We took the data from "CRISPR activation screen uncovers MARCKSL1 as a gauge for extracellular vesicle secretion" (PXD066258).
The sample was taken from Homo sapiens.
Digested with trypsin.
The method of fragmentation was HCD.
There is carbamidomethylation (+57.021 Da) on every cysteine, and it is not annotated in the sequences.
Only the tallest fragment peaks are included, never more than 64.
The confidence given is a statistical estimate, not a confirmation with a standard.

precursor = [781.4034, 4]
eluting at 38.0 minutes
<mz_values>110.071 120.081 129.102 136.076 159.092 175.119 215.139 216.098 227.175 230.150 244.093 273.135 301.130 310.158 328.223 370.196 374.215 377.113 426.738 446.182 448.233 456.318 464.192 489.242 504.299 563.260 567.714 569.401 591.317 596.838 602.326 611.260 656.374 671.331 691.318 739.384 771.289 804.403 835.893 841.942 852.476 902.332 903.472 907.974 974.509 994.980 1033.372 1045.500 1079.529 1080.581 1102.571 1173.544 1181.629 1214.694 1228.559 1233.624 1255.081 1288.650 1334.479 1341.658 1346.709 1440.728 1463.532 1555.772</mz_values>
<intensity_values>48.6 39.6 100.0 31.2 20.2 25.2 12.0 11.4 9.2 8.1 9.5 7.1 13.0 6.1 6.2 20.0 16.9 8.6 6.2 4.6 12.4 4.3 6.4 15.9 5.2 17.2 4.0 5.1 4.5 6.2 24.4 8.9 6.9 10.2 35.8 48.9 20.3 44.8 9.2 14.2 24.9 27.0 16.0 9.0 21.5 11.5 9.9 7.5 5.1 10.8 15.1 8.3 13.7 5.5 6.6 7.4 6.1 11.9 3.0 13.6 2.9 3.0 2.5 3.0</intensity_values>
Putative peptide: KTLLIVSHDQGFLDDVCTDIIHLDAQR 0.99
Modified residues: only the fixed ones
Calculated monoisotopic mass: 3121.5866 Da
Share of listed intensity explained: 46%
Bonds covered: 17 of 26
Source protein: ATP-binding cassette sub-family F member 1 (ABCF1, Q8NE71)
Residues: 499-525
Labelled peaks: 110.07 imm(H), 120.08 imm(F), 175.12 y1+, 215.14 internal TL, 216.10 internal DQ-CO, 227.18 internal LL, 230.15 b2+, 244.09 internal DQ, 328.22 internal TLL, 370.20 y6++, 374.22 y3+, 377.11 internal CTD, 426.74 y7++, 456.32 b4+, 489.24 y4+, 504.30 b9++, 569.40 b5+, 591.32 y10++, 596.84 b11++, 602.33 y5+, 671.33 y11++, 739.38 y6+, 835.89 y14++, 841.94 b15++, 852.48 y7+, 1079.53 b19++, 1080.58 y9+, 1181.63 y10+, 1341.66 y11+, 1440.73 y12+